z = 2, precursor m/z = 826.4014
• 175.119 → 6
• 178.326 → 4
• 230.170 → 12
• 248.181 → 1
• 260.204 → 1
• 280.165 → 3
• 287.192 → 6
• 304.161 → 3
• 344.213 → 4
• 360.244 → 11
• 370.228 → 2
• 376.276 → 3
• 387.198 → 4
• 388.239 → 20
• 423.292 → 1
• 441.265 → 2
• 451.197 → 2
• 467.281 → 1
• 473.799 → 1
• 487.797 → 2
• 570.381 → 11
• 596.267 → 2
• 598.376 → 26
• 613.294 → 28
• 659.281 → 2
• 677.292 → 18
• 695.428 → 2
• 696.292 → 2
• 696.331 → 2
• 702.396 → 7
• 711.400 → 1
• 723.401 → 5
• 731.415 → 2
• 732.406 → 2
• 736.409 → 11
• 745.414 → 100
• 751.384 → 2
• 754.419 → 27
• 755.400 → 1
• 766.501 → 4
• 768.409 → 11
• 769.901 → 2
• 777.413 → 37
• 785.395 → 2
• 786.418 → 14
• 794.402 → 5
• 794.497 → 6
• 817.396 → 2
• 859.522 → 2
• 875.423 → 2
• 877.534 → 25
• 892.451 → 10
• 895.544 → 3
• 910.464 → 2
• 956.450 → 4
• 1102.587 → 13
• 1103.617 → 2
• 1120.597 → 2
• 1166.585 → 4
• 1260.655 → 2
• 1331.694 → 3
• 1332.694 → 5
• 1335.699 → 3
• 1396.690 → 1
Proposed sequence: [+229.1629]-GTPLPVT[+79.9663]PEM[+15.9949]ER 0.99
Mods: a TMT 6/10/11-plex tag on the N-terminus, phosphorylation on T7 and oxidation on M10; Monoisotopic mass: 1650.7891 Da; Explained intensity: 48%; Backbone bonds with an ion: 9 of 11; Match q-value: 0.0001; Observed mass: 1650.788 Da
Peaks accounted for:
y(1)	175.119
intact tag	230.170
b(1)	287.192
y(2)	304.161
a(2)	360.244
b(2)-H2O	370.228
y(3)-CH4SO	387.198
b(2)	388.239
y(3)	451.197
b(3)-H2O	467.281
a(4)	570.381
b(4)	598.376
y(5)-CH4SO	613.294
y(5)-H2O	659.281
y(5)	677.292
b(5)	695.428
a(6)	766.501
precursor-H3PO4(2+)	777.413
precursor-CH4SO(2+)	794.402
b(6)	794.497
precursor-H2O(2+)	817.396
b(7)-H3PO4	877.534
y(8)-H3PO4	956.450
y(10)-H3PO4	1166.585

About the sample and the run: The sample was prepared from Mus musculus. Experimental condition: strain: C57BL/6J; material: quadriceps muscle; extract: TiO2 phosphopeptide enrichment (acetyl-lysine flow-through); sex: male; mixed groups: young, aged, aged + Corylin, pooled reference. Digestion protease: trypsin. The spectra were recorded on Orbitrap Fusion Lumos.